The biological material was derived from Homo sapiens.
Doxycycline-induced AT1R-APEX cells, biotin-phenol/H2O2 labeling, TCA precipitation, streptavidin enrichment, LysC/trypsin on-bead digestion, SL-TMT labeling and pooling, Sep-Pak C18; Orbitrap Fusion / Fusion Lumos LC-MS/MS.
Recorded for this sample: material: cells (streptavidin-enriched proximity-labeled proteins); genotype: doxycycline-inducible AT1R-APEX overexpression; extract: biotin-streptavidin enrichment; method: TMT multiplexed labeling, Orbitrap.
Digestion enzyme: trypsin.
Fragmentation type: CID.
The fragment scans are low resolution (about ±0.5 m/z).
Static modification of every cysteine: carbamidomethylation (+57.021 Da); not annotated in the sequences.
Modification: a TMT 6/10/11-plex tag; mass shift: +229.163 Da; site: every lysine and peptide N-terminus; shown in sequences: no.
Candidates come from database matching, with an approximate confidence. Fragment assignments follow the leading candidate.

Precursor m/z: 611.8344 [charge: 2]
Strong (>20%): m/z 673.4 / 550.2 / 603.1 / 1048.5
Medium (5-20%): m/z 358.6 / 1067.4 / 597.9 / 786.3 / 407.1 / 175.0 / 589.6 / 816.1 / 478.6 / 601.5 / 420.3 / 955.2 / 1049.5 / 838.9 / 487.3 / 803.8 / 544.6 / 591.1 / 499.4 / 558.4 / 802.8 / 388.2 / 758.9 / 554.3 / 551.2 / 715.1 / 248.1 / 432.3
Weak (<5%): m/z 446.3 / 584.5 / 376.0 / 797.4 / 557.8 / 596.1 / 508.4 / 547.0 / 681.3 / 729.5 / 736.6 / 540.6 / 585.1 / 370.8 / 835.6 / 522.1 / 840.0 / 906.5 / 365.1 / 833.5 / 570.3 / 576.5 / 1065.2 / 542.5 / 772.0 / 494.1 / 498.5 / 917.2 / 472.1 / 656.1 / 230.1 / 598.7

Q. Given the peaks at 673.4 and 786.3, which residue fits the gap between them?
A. The spacing of 112.9 matches leucine or isoleucine (L/I), whose residue mass is 113.1.

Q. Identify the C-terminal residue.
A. Arginine (R)

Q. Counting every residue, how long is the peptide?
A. 9 residues long.

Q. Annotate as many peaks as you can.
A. 175.0 y1 | 550.2 y4 | 906.5 y8 | 388.2 b2 | 487.3 b3 | 558.4 b4 | 673.4 b5 | 786.3 b6 | 1048.5 b8 | 420.3 y3-NH3 | 603.1 prec-H2O^2 | 551.2 y4 13C | 1049.5 b8 13C

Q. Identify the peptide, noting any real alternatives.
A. SAVADIFDR
Confidence: 99%
Not ruled out: none

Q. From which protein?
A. Dystonin (DST, Q03001), residues 7239 to 7247.

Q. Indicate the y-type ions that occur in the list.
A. y1, y4 and y8.

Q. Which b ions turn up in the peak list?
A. b2, b3, b4, b5, b6 and b8.